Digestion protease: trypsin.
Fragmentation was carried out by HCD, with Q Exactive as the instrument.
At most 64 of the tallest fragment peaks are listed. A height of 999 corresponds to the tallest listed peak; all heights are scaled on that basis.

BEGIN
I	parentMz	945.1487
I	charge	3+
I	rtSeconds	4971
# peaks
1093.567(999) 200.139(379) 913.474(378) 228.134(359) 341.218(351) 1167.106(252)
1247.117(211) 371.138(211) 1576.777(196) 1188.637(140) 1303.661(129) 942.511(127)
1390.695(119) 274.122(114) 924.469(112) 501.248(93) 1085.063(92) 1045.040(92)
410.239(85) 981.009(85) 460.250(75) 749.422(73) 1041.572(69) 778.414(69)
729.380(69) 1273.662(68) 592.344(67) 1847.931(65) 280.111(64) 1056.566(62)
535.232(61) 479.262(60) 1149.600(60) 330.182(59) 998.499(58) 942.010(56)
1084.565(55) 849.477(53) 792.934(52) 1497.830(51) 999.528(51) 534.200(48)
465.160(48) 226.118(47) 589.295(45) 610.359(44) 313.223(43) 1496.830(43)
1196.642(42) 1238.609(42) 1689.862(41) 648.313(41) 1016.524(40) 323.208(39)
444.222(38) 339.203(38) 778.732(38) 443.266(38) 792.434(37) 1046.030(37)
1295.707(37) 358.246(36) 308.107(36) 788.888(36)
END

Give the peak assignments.
* 1093.567 = y20 2+
* 200.139 = a2
* 913.474 = y8
* 228.134 = b2
* 341.218 = b3
* 1167.106 = y21 2+
* 1247.117 = y22 2+
* 1576.777 = y13
* 1188.637 = y10
* 1303.661 = y11
* 1390.695 = y12
* 274.122 = int LC(+57.02)
* 924.469 = y16 2+
* 501.248 = b4
* 1085.063 = y20-NH3 2+
* 1045.040 = y19 2+
* 981.009 = y17 2+
* 460.250 = y4
* 1041.572 = y9
* 1847.931 = y16
* 280.111 = int C(+57.02)F-CO
* 1084.565 = y20-H2O 2+
* 226.118 = int PQ
* 589.295 = y5
* 313.223 = a3
* 1238.609 = y22-NH3 2+
* 1689.862 = y14
* 648.313 = b5
* 1016.524 = y18 2+
* 323.208 = b3-H2O
* 339.203 = int PGAL
* 308.107 = int C(+57.02)F
* 788.888 = y13 2+

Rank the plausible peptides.
NLLC(+57.02)FPGALGTIWSDFKPQVEGLDR (0.99)

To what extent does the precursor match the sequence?
The error is -0.9 ppm, given a calculated m/z of 945.1496.